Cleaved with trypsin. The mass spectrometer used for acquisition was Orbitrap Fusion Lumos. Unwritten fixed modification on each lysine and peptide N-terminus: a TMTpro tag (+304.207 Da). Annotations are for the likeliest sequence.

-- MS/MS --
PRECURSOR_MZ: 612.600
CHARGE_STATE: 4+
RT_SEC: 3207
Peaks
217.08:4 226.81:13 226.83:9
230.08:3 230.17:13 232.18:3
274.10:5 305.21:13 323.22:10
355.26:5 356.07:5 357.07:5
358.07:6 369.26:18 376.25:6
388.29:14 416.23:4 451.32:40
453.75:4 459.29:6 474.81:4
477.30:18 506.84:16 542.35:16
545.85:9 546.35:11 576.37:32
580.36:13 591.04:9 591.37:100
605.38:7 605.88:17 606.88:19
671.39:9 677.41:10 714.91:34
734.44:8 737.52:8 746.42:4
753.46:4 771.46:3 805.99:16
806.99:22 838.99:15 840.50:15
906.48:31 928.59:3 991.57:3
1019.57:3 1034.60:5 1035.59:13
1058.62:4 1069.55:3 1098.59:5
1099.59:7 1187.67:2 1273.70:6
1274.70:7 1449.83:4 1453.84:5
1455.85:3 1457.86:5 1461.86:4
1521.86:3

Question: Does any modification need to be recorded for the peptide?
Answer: Yes, report deamidation on Q10.

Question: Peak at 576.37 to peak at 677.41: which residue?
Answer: Gap: 101.04 | Match: threonine (T) | Residue mass: 101.05

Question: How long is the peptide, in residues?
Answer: 15 residues long.

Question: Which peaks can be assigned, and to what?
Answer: int GDG 230.08; int TGD 274.10; intact tag 305.21; b1 376.25; y1 451.32; b2-H2O 459.29; b2 477.30; y3++ 506.84; y4++ 542.35; b3 576.37; y2 580.36; y5++ 606.88; y6++ 671.39; b4 677.41; y7++ 714.91; b5 734.44; b7 906.48; a8 991.57; b8 1019.57

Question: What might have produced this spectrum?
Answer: ATVTGDGLSQ[Deamidated]EAKEK
Reliability: 0.99

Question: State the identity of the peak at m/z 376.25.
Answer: The peak at m/z 376.25 comes from b1, that is, the first residue (A), charge 1+.